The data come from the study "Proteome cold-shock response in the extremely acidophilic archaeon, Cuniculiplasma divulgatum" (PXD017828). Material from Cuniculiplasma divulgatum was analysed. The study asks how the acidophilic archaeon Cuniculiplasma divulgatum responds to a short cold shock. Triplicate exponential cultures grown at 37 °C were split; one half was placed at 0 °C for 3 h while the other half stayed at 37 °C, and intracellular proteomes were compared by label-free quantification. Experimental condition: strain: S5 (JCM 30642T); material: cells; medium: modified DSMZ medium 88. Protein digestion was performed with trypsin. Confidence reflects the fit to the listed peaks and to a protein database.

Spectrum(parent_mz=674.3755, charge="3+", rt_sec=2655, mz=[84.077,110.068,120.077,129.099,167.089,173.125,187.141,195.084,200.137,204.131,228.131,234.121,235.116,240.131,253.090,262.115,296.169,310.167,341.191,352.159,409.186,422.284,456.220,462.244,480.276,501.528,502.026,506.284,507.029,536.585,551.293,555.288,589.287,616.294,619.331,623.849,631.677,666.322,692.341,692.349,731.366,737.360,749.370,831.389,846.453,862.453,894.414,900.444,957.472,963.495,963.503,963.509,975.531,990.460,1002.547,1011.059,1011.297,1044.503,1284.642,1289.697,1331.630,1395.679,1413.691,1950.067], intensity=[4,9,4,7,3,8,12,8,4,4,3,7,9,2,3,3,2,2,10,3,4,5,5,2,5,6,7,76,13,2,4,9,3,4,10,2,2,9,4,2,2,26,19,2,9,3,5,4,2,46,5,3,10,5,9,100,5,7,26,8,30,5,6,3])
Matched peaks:
204.131 y2 +GK
341.191 y3 +H
456.220 y4 +D
555.288 y5 +V
692.349 y6 +H
749.370 y7 +G
862.453 y8 +I
963.503 y9 +T
1289.697 y12 +NLV
1950.067 y18
975.531 y18^2+
619.331 b6
310.167 b6^2+
846.453 b8 +IN
480.276 b9^2+ +L
731.366 y7-H2O
1011.059 precursor^2+
Match: AGQKPHINLVTIGHVDHGK - 0.99
Matched intensity: 33%
Bonds covered: 13 of 18
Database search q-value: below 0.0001
Source protein: Elongation factor 1-alpha (tuf, A0A1N5VKZ6)
Position in protein: 2-20
Precursor neutral mass: 2020.105 Da